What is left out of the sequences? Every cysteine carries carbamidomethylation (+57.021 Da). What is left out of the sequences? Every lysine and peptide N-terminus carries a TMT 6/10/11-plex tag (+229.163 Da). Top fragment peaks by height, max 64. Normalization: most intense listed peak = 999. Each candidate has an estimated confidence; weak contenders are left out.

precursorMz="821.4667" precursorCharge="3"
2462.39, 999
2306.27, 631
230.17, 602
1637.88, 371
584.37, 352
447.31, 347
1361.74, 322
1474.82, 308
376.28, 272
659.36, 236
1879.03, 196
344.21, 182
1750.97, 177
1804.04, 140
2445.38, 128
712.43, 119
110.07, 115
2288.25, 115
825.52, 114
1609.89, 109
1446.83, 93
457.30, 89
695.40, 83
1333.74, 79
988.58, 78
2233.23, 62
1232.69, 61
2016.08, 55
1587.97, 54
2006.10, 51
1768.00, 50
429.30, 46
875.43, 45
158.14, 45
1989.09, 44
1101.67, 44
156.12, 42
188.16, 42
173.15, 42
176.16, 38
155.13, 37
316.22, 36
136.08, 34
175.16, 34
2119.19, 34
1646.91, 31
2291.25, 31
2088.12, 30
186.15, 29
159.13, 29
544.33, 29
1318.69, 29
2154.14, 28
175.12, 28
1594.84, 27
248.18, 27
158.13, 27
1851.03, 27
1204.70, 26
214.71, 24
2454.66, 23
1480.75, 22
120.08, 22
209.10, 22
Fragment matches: 376.28 (y1), 447.31 (y2), 584.37 (y3), 712.43 (y4), 825.52 (y5), 988.58 (y6), 1101.67 (y7), 1587.97 (y9), 1804.04 (y11), 2006.10 (y13), 2119.19 (y14), 344.21 (b1), 457.30 (b2), 544.33 (b3), 659.36 (b4), 875.43 (b6), 1232.69 (b7), 1361.74 (b8), 1474.82 (b9), 1637.88 (b10), 1750.97 (b11), 1879.03 (b12), 2016.08 (b13), 695.40 (y4-NH3), 316.22 (a1), 429.30 (a2), 1204.70 (a7), 1333.74 (a8), 1446.83 (a9), 1609.89 (a10), 1851.03 (a12), 2462.39 (precursor), 209.10 (internal-HA), 110.07 (H immonium), 136.08 (Y immonium), 230.17 (intact tag)
ID: NLSDSEKELYIQHAK
Confidence: 99%
Close rivals: none found
PTMs: only the fixed ones
Calculated monoisotopic mass: 2461.3785 Da
Error: -0.1 ppm
Matched intensity: 78%
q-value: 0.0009
Organism: Homo sapiens
Order not shown by the fragments: S5-E6

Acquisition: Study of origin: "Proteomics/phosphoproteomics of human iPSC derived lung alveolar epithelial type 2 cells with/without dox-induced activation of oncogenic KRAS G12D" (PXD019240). organism=Homo sapiens. Conditions of this sample: strain: iPSC line with NKX2-1 GFP and SFTPC tdTomato reporters; material: iPSC-derived alveolar epithelial type 2 cells; genotype: doxycycline-inducible KRAS G12D in AAVS1; extract: whole proteome; tmt mix: doxycycline vs vehicle. Enzyme: trypsin. MS used: Q Exactive HF-X. Processing: isotope clusters collapsed and converted to charge 1; other peaks left as measured.